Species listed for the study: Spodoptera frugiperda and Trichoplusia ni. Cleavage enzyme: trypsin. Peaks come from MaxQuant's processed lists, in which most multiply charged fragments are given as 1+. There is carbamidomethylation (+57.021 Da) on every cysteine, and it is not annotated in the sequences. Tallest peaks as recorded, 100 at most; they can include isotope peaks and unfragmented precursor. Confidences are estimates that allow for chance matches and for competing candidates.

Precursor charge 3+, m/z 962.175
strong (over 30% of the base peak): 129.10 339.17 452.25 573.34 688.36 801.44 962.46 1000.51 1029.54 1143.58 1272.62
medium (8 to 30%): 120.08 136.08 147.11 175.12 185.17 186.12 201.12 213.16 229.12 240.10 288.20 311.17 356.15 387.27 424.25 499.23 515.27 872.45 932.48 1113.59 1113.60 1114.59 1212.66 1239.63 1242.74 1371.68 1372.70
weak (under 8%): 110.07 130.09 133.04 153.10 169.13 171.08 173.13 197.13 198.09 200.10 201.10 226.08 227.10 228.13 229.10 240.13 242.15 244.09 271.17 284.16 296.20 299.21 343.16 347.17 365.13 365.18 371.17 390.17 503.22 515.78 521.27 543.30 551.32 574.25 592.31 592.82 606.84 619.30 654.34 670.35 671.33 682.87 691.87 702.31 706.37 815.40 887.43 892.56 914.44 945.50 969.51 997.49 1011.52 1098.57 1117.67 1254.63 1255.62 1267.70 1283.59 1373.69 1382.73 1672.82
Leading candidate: LGKPEEFAQLVTSIVENPMLN(+0.98)GEVIR, 99%
PTMs: deamidation on N21 | Molecular formula: C128H210N32O41S | Monoisotopic mass: 2883.5052 Da | Share of listed intensity explained: 60% | Bond coverage: 17 of 25 | Order not fixed by the main ion series: L1-K3, P4-E6, F7-A8, T12-I14, G22-E23
Peaks accounted for:
mz,ion
120.08,Imm-F
153.10,b2-H2O
173.13,internal VT-CO
175.12,y1
185.17,internal LV-CO
186.12,internal GK
200.10,internal AQ
201.10,internal PM-CO
201.12,internal VT
213.16,internal LV
226.08,internal EN-H2O
227.10,internal PE
229.10,internal PM
229.12,internal VE
242.15,internal QL
244.09,internal EN
271.17,y2-NH3
288.20,y2
299.21,b3
343.16,internal VEN
347.17,internal FAQ
356.15,internal PEE
387.27,y3
515.27,y9++
573.34,y5
574.25,internal PEEFA
606.84,b11++
654.34,b6
670.35,y6-H2O
671.33,y6-NH3
688.36,y6
691.87,b13-H2O++
702.31,internal PEEFAQ
801.44,y7
872.45,b8
932.48,y8
1000.51,b9
1011.52,y9-H2O
1029.54,y9
1113.59,b10
1114.59,b10 iso1
1143.58,y10
1212.66,b11
1272.62,y11
1371.68,y12
1372.70,y12 iso1
1382.73,b13-H2O